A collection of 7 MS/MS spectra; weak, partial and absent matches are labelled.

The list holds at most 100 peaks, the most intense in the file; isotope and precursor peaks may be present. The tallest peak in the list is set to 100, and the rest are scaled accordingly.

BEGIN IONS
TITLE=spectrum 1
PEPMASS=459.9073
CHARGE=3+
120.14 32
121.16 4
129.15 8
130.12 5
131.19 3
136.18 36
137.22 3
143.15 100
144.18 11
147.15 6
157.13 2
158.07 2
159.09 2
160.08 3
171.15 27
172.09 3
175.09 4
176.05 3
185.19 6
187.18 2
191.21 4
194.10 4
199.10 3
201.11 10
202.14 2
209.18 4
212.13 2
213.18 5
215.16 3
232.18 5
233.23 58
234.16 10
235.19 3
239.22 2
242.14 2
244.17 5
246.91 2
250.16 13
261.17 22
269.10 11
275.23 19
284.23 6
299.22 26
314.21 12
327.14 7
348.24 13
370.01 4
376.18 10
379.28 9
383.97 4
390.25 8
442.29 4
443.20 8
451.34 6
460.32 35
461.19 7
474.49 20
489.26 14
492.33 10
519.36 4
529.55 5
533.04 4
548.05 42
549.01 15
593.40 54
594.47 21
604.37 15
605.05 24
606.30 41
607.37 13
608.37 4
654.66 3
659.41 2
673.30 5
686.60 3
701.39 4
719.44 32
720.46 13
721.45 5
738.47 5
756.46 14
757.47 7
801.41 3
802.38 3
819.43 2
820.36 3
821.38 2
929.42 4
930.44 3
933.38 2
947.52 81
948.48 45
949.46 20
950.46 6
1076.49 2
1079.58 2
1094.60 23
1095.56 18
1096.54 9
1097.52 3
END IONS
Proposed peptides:
#1 AVLFC[+125.0477]LSEDKK, probability 90%
Organism: Homo sapiens
Peak annotations: 143.15 (a2), 947.52 (y7), 948.48 (y7 M+1), 548.05 (y8^2), 606.30 (y5), 120.14 (imm F), 719.44 (y6), 171.15 (b2), 1094.60 (y8), 474.49 (y7^2), 275.23 (y2), 1095.56 (y8 M+1), 604.37 (y9^2), 720.46 (y6 M+1), 607.37 (y5 M+1), 129.15 (y1-H2O), 390.25 (y3), 147.15 (y1), 284.23 (b3), 519.36 (y4), 929.42 (y7-H2O), 701.39 (y6-H2O), 659.41 (b5)

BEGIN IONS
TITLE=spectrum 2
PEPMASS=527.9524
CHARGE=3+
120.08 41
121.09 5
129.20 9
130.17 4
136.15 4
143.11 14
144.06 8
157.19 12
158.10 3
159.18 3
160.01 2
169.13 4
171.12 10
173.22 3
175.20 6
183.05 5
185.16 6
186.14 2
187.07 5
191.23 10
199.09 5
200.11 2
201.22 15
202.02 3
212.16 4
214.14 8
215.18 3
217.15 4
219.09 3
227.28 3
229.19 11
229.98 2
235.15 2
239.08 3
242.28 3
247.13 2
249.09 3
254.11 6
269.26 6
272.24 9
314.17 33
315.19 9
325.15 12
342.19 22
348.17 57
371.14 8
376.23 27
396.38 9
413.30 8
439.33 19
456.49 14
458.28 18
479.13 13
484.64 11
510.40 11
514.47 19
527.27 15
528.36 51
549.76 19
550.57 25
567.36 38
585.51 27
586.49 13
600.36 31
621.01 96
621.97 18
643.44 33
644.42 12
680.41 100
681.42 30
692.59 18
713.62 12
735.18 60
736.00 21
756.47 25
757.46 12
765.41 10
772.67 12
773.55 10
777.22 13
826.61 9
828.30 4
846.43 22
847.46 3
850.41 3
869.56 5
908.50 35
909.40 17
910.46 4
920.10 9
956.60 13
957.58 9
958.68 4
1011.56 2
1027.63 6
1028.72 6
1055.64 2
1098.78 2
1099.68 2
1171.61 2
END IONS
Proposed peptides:
#1 LC[+125.0477]AAAASILGKPADR, probability 90%
Peak annotations: 621.01 (y13^2), 735.18 (y14^2), 348.17 (b7-H2O^2), 643.44 (y6), 314.17 (a2), 585.51 (y12^2), 756.47 (y7), 342.19 (b2), 549.76 (y11^2), 514.47 (y10^2), 458.28 (y4), 479.13 (y9^2), 956.60 (y9), 757.46 (y7 M+1), 157.19 (y1-H2O), 644.42 (y6 M+1), 272.24 (y2-H2O), 826.61 (b8), 957.58 (y9 M+1), 413.30 (b3), 175.20 (y1), 1027.63 (y10), 869.56 (y8), 1098.78 (y11)

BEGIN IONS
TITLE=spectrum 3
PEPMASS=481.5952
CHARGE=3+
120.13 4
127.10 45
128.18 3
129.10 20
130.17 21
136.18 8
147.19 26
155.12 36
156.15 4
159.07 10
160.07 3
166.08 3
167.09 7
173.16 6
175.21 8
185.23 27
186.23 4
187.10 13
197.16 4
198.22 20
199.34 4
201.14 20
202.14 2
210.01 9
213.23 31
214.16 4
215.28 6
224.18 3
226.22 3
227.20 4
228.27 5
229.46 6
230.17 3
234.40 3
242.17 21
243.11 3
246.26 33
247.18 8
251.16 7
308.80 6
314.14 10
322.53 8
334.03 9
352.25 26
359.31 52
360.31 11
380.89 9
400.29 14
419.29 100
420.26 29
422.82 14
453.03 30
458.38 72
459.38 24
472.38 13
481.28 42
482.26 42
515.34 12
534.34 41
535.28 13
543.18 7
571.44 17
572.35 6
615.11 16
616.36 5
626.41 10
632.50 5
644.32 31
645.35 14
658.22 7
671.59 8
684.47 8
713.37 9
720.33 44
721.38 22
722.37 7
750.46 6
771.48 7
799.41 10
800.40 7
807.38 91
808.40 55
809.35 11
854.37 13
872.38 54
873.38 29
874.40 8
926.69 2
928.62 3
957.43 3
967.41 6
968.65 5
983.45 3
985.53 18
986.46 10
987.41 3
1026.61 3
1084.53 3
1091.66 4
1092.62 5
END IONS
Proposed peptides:
#1 TLHYEC[+125.0477]IVLVK, probability 90%
Organism: Homo sapiens
Peak annotations: 458.38 (y4), 872.38 (b6), 359.31 (y3), 246.26 (y2), 644.32 (b5), 873.38 (b6 M+1), 352.25 (b3), 147.19 (y1), 459.38 (y4 M+1), 130.17 (y1-NH3), 129.10 (y1-H2O), 985.53 (b7), 571.44 (y5), 615.11 (y9^2), 400.29 (y6^2), 645.35 (b5 M+1), 854.37 (b6-H2O), 187.10 (a2), 515.34 (b4), 360.31 (y3 M+1), 799.41 (y6), 986.46 (b7 M+1), 136.18 (imm Y), 671.59 (y10^2), 800.40 (y6 M+1), 215.28 (b2), 572.35 (y5 M+1), 1091.66 (y8), 197.16 (b2-H2O), 1084.53 (b8), 928.62 (y7)

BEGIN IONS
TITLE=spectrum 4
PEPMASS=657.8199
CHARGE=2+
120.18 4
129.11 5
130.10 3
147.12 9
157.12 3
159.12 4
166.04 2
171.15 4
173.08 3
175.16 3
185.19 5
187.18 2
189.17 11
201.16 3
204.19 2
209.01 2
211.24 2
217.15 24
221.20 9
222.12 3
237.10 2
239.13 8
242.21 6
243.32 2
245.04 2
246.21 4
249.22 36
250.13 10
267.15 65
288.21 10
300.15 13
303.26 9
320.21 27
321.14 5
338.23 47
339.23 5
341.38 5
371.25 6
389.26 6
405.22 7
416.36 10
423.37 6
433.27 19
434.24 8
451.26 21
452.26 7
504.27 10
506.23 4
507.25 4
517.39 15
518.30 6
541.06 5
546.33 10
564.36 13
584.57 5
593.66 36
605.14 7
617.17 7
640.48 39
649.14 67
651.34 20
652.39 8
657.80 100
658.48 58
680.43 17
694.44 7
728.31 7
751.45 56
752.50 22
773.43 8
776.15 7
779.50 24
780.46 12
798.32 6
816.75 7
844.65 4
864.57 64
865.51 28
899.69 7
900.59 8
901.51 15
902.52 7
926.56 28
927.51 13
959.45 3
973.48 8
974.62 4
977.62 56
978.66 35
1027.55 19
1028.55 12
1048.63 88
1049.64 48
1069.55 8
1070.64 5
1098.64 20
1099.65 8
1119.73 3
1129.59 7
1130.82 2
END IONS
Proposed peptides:
#1 SEATFQFTVER, probability 80%
#2 something else, probability 20%
Peak annotations: 649.14 (parent-H2O^2), 926.56 (y7), 217.15 (b2), 779.50 (y6), 651.34 (y5), 1098.64 (y9), 1027.55 (y8), 927.51 (y7 M+1), 780.46 (y6 M+1), 1028.55 (y8 M+1), 189.17 (a2), 288.21 (b3), 504.27 (y4), 1099.65 (y9 M+1), 652.39 (y5 M+1), 389.26 (b4), 371.25 (b4-H2O), 120.18 (imm F), 157.12 (y1-H2O), 175.16 (y1)

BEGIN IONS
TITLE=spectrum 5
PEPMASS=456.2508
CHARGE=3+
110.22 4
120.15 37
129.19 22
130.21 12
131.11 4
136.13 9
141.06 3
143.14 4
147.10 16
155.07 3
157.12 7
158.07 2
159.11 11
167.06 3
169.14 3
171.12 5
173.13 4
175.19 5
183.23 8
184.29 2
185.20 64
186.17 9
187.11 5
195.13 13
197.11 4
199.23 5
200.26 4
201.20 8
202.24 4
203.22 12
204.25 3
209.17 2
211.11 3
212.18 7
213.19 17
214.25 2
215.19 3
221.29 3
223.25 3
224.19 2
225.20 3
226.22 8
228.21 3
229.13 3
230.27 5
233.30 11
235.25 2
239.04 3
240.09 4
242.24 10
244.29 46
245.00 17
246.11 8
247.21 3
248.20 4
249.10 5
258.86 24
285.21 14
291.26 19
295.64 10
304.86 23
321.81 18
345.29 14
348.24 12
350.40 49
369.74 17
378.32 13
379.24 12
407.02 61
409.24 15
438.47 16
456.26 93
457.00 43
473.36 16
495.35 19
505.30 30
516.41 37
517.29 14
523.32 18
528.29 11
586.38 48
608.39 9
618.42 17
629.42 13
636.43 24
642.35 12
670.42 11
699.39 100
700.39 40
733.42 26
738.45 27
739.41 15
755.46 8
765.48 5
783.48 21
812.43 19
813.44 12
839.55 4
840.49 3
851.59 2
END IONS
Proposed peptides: unassigned

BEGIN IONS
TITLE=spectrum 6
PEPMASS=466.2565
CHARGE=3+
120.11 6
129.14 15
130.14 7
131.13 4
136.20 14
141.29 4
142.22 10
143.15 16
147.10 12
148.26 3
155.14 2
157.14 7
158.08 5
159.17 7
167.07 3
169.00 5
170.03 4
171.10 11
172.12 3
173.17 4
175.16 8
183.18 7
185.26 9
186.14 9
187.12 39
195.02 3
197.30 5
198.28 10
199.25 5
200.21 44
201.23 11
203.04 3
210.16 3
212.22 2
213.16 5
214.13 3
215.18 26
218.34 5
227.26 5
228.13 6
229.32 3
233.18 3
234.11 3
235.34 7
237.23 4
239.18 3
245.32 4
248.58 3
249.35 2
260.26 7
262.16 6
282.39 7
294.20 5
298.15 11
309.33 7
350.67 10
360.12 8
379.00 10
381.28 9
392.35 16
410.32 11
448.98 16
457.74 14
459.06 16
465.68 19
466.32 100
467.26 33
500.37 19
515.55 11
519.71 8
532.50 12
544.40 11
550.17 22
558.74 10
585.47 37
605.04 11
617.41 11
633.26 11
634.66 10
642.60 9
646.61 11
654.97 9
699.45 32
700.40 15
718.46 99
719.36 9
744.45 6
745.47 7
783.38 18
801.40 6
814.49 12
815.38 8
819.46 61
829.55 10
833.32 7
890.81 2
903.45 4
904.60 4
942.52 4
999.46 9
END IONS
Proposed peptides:
#1 NIAVGKDPLEGQR, probability 85%
#2 something else, probability 15%
PTMs: none
Molecular formula: C59H101N19O20
Error: +0.5 ppm
Organism: Homo sapiens
Peak annotations: 200.21 (a2), 585.47 (y11^2), 699.45 (y6), 550.17 (y10^2), 500.37 (y9^2), 700.40 (y6 M+1), 814.49 (y7), 350.67 (y6^2), 381.28 (b4-NH3), 999.46 (y9), 519.71 (b10^2), 360.12 (y3), 175.16 (y1), 157.14 (y1-H2O), 228.13 (b2), 942.52 (y8), 210.16 (b2-H2O)

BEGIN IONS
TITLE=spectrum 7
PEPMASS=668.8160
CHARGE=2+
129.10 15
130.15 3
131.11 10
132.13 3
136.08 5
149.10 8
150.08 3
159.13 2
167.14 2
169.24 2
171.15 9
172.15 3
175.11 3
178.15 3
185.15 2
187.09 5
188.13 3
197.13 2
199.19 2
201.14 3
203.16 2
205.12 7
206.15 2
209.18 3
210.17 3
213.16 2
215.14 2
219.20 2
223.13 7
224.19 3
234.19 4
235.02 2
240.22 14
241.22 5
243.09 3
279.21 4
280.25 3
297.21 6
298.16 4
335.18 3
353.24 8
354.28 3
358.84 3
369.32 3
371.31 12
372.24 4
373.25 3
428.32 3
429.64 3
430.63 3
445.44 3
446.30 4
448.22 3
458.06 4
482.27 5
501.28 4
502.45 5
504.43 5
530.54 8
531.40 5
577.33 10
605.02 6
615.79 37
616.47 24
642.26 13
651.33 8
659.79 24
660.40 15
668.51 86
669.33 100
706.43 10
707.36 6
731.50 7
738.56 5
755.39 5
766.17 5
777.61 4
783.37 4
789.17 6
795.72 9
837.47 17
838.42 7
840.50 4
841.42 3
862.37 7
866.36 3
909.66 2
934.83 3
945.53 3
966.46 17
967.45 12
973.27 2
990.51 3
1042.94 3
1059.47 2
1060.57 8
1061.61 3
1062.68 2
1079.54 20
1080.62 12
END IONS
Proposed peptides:
#1 EKLEMEMEAAR, probability 95%
PTMs: none
Molecular formula: C54H93N15O20S2
Error: +0.9 ppm
Organism: Homo sapiens
Peak annotations: 659.79 (parent-H2O^2), 1079.54 (y9), 966.46 (y8), 837.47 (y7), 240.22 (b2-H2O), 1080.62 (y9 M+1), 967.45 (y8 M+1), 371.31 (b3), 706.43 (y6), 577.33 (y5), 353.24 (b3-H2O), 838.42 (y7 M+1), 707.36 (y6 M+1), 482.27 (b4-H2O), 446.30 (y4), 372.24 (b3 M+1), 175.11 (y1), 428.32 (y4-H2O)

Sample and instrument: Organism of origin: Homo sapiens. The study asks how newly ubiquitinated alpha-synuclein is trafficked and degraded, using a fluorescence complementation assay in living cells. Alpha-synuclein immunoprecipitates from HEK293 cells co-expressing alpha-synuclein with wild-type or conjugation-deficient (deltaGG) ubiquitin were analysed by label-free LC-MS/MS to find interacting proteins and ubiquitin chain types. Proteolytic enzyme: trypsin. Fragment tolerance: 0.5 m/z.